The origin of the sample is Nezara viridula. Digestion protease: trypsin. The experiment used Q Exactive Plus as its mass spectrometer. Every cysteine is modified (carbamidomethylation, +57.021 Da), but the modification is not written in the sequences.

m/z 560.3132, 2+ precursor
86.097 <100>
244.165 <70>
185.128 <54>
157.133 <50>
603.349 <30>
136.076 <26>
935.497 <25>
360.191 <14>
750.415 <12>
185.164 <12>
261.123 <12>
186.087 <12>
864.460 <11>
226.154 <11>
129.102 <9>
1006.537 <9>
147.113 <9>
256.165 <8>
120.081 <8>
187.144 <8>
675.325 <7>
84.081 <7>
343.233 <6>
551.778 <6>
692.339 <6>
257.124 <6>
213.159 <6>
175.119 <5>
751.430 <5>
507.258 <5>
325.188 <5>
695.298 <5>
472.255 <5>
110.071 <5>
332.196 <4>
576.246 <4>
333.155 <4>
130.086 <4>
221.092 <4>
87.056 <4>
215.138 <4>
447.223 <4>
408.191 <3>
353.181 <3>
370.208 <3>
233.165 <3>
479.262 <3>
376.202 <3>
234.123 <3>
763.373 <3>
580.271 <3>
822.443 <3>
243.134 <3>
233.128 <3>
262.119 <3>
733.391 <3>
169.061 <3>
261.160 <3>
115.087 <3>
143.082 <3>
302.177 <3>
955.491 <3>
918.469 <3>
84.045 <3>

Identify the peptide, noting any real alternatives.
LAANFPYVPK (99%)

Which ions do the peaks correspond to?
imm. K-NH3 (84.081) | imm. L/I (86.097) | imm. N (87.056) | int. AA-CO (115.087) | imm. F (120.081) | y1-H2O (129.102) | y1-NH3 (130.086) | imm. Y (136.076) | int. AA (143.082) | y1 (147.113) | a2 (157.133) | b2 (185.128) | int. AN (186.087) | y2-H2O (226.154) | int. PY-CO (233.128) | int. NF-CO (234.123) | y2 (244.165) | b3 (256.165) | int. AAN (257.124) | int. PY (261.123) | int. NF (262.119) | y5++ (302.177) | int. ANF (333.155) | y3 (343.233) | b4-NH3 (353.181) | int. PYV (360.191) | b4 (370.208) | int. FPY (408.191) | int. FPYV (507.258) | y5 (603.349) | y6-NH3 (733.391) | y6 (750.415) | y7 (864.460) | y8-NH3 (918.469) | y8 (935.497) | y9 (1006.537)

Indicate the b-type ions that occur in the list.
b2, b3 and b4.

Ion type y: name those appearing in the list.
y1, y2, y3, y5, y6, y7, y8 and y9.

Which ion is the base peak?
m/z: 86.097 | Ion: imm. L/I | Description: the immonium ion of leucine or isoleucine